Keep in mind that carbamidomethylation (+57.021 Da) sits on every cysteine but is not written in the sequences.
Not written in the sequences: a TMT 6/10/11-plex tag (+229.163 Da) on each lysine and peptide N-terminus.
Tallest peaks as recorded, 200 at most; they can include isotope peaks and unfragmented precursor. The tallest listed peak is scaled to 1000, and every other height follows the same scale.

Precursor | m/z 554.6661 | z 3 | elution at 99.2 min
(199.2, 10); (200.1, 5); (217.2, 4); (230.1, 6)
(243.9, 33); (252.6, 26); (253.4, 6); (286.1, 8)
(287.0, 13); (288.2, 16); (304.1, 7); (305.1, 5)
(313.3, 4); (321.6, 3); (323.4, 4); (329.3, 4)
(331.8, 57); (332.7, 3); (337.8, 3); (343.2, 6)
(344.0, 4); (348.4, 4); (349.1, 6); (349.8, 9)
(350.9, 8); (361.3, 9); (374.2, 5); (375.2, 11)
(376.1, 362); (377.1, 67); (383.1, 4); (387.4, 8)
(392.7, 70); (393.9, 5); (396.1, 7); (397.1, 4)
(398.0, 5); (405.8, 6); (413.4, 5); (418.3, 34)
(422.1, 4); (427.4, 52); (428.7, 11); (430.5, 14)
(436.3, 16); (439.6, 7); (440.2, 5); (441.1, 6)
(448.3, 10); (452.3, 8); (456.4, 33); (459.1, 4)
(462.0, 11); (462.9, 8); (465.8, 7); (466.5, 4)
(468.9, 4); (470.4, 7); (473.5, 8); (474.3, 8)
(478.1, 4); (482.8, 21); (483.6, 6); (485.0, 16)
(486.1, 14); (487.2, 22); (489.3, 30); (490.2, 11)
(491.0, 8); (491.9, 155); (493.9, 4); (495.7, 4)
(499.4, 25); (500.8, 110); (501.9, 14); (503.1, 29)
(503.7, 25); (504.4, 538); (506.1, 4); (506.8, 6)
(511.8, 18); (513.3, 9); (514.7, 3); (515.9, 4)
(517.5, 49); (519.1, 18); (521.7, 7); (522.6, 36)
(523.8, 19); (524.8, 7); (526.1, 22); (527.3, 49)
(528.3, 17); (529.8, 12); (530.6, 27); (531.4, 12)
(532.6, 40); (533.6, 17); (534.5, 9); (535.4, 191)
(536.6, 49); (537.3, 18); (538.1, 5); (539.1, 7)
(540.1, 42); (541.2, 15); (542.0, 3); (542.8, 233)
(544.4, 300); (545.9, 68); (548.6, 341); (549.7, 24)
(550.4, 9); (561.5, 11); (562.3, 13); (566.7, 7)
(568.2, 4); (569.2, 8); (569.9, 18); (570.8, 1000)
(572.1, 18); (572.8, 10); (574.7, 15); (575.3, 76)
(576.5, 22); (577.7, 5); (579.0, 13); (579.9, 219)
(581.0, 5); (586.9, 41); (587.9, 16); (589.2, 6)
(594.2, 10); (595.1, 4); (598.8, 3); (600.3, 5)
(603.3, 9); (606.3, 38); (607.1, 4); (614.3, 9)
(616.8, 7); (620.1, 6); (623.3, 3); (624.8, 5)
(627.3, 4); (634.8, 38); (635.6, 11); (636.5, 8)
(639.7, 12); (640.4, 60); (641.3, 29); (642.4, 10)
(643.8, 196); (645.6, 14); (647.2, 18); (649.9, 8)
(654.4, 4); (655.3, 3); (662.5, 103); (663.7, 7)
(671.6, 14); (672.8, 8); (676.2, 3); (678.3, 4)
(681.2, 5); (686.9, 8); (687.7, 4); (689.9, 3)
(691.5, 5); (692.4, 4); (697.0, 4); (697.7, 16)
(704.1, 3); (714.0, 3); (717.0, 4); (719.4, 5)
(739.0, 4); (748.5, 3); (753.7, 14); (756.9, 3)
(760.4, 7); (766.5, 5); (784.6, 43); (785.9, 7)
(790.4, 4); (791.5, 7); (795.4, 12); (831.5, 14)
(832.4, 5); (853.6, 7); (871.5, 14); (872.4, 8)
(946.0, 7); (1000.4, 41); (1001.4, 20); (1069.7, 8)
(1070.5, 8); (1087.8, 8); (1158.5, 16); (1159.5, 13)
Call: LIAIGSSESAQK [99%]
PTMs: only the fixed ones
Precursor mass error: -0.0 ppm
Share of listed intensity explained: 67%
Backbone bonds with an ion: 8 of 11
Fragment matches: 570.8 b10-18(2+), 504.4 y2, 376.1 y1, 548.6 prec-18(3+), 544.4 b9(2+), 579.9 b10(2+), 643.8 b11(2+), 535.4 b9-18(2+), 491.9 b8-18(2+), 500.8 b8(2+), 662.5 y4, 575.3 y3, 392.7 b6(2+), 377.1 y1 13C, 640.4 b4, 331.8 y4(2+), 527.3 b3, 784.6 b6, 1000.4 b8, 634.8 b11-18(2+), 456.4 b2, 641.3 b4 13C, 252.6 y2(2+), 499.4 a3, 576.5 y3 13C, 487.2 y2-17, 1001.4 b8 13C, 528.3 b3 13C, 663.7 y4 13C

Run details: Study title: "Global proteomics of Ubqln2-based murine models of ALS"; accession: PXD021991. Species in the dataset: Homo sapiens and Mus musculus. Recorded for this sample: material: hippocampus; tmt channels: Ubqln2 knockout and wild type littermates mixed; method: TMT10-plex SPS-MS3, Orbitrap Fusion; fraction: 3. enzyme=trypsin. Fragmentation technique: CID. Fragment m/z values are accurate only to about 0.5.